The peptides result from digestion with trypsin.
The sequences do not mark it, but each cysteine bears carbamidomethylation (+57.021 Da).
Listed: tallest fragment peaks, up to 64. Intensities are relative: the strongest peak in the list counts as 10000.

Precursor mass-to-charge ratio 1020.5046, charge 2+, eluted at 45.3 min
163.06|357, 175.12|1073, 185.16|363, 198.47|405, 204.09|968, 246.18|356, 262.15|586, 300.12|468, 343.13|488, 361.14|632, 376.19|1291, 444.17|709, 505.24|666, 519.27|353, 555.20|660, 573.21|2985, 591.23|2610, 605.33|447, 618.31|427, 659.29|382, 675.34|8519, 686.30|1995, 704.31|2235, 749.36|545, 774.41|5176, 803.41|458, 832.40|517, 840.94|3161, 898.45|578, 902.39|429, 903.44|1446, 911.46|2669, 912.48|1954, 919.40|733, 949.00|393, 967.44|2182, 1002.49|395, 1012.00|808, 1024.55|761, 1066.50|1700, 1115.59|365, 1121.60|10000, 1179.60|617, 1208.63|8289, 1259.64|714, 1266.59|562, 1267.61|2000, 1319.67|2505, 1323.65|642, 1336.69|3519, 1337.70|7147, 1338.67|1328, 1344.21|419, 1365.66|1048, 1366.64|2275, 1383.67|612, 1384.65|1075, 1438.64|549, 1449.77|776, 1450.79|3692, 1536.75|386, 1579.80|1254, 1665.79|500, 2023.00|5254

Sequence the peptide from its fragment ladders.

The 2+ precursor ion, m/z 1020.5046, has neutral mass 2038.995 Da.

For the y series, read from the C-terminus and start from water plus a proton (19.018):
y1 175.12: +156.10 = R
y2 262.15: +87.03 = S
y3 376.19: +114.04 = N
y4 505.24: +129.05 = E
y5 618.31: +113.07 = L/I
y6 675.34: +57.03 = G
y7 774.41: +99.07 = V
y8 911.46: +137.05 = H
y9 1024.55: +113.09 = L/I
y10 1121.60: +97.05 = P
y11 1208.63: +87.03 = S
y12 1336.69: +128.06 = Q
y13 1449.77: +113.08 = L/I
MH+ - last y ion: 590.23 = a stretch that the mass alone does not identify

b-ion ladder, read starting at the N-terminus, from a single proton (1.007):
b? 361.14: +360.13 = a stretch that the mass alone does not identify
b? 591.23: +230.09 = tentatively E + T, or M + V, order unknown
b? 704.31: +113.08 = L/I
b? 919.40: +215.09 = tentatively N + T, or Q + S, order unknown
b? 1266.59: +347.19 = a stretch that the mass alone does not identify
b? 1365.66: +99.07 = V

These singly charged ions give only part of the sequence: (360.13 Da)(230.09 Da)LQSPLHVGLENSR. L = Leu or Ile.

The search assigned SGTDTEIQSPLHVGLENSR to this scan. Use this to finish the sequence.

360.13 = SGTD (calculated 360.128)
230.09 = TE (calculated 230.090)
Its calculated mass is 2038.992 Da, and the precursor gives 2038.995.

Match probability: 0.99
Annotated peaks:
- 175.12: y1
- 262.15: y2
- 376.19: y3
- 505.24: y4
- 618.31: y5
- 675.34: y6
- 774.41: y7
- 911.46: y8
- 1024.55: y9
- 1121.60: y10
- 1208.63: y11
- 1336.69: y12
- 1449.77: y13
- 361.14: b4
- 591.23: b6
- 704.31: b7
- 919.40: b9
- 1266.59: b12
- 1365.66: b13
- 1319.67: y12-NH3
- 343.13: b4-H2O
- 444.17: b5-H2O
- 573.21: b6-H2O
- 686.30: b7-H2O
- 1012.00: prec-NH3 2+
Probable second peptide in the scan: VLDM(ox)QDGSIVAM(ox)TETGDVK (2+, m/z 1020.98): y2 246.18, y5 519.27, y7 749.36, y9 967.44, y13 1323.65